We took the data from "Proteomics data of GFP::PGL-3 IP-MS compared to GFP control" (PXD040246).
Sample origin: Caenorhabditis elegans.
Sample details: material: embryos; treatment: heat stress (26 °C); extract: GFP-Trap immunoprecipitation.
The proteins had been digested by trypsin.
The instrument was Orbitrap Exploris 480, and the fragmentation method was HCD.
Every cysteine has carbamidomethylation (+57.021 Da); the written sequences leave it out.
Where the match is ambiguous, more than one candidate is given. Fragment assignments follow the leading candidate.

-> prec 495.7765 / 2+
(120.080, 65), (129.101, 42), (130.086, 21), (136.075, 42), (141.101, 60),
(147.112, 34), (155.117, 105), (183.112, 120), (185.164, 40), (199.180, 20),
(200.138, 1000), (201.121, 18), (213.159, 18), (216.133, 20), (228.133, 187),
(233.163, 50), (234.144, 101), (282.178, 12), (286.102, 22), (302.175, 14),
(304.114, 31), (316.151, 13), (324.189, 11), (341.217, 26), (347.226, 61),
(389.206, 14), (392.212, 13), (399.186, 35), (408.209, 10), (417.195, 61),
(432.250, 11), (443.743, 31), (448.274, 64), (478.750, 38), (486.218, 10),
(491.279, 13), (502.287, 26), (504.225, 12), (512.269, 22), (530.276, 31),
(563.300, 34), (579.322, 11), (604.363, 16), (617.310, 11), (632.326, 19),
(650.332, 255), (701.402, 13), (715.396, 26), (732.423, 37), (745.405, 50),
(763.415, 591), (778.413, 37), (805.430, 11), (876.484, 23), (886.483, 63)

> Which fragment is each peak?
y1 +K (147.112) | y2 +S (234.144) | y3 +L (347.226) | y4 +T (448.274) | y5 +D (563.300) | y6 +S (650.332) | y7 +L (763.415) | b2 +NI (228.133) | b3 +L (341.217) | y1-H2O (129.101) | y1-NH3 (130.086) | y2-H2O (216.133) | y6-H2O (632.326) | y7-H2O (745.405) | b3-NH3 (324.189) | a2 (200.138) | int(LS-H2O) (183.112) | int(LS) (201.121) | int(SDT-H2O) (286.102) | int(SDT) (304.114) | int(LSD) (316.151) | int(LSDT) (417.195)

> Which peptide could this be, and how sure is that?
NILSDTLSK
Estimated confidence: 99%

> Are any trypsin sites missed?
Zero missed sites.

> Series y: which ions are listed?
y1, y2, y3, y4, y5, y6 and y7.

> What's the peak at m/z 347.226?
The peak at m/z 347.226 belongs to y3, i.e. the last 3 residues (LSK), charge 1+.